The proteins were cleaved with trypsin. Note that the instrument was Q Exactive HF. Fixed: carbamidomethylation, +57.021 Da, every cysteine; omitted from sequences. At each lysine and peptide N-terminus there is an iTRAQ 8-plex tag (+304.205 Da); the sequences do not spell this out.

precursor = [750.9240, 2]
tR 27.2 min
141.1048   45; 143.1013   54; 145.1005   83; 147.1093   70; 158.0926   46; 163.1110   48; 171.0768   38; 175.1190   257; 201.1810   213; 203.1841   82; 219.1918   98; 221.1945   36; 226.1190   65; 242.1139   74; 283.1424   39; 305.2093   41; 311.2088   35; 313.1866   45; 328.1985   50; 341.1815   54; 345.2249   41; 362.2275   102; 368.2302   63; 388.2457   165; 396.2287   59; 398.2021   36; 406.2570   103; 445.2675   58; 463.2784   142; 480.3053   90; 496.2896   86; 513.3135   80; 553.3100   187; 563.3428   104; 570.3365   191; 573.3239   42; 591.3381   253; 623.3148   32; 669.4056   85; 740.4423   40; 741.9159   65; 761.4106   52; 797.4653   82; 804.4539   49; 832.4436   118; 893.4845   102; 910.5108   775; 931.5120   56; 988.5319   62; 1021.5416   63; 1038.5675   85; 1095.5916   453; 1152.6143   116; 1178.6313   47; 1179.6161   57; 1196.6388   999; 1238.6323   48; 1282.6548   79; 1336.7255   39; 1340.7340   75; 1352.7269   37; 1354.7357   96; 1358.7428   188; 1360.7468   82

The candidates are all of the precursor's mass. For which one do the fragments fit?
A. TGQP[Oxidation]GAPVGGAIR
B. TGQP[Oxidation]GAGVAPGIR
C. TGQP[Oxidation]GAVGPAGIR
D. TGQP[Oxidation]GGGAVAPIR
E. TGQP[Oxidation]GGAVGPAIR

It's C: TGQP[Oxidation]GAVGPAGIR.

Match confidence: 90%
Annotation:
- y1 +R, 175.1190
- y3 +GI, 345.2249
- y5 +PA, 513.3135
- y6 +G, 570.3365
- y7 +V, 669.4056
- y8 +A, 740.4423
- y9 +G, 797.4653
- y10 +P[Oxidation], 910.5108
- y11 +Q, 1038.5675
- y12 +G, 1095.5916
- b1 +T, 406.2570
- b2 +G, 463.2784
- b3 +Q, 591.3381
- b5 +P[Oxidation]G, 761.4106
- b6 +A, 832.4436
- b7 +V, 931.5120
- b8 +G, 988.5319
- y1-NH3, 158.0926
- y3-NH3, 328.1985
- y5-NH3, 496.2896
- y6-NH3, 553.3100
- y10-NH3, 893.4845
- y11-NH3, 1021.5416
- b2-H2O, 445.2675
- b3-H2O, 573.3239
- a3, 563.3428
- a6, 804.4539
- precursor-H2O^2, 741.9159
- internal P[Oxidation]G, 171.0768
- internal GPA, 226.1190
- internal QP[Oxidation], 242.1139
- internal GPAG, 283.1424
- internal P[Oxidation]GAV, 341.1815
- internal P[Oxidation]GAVG, 398.2021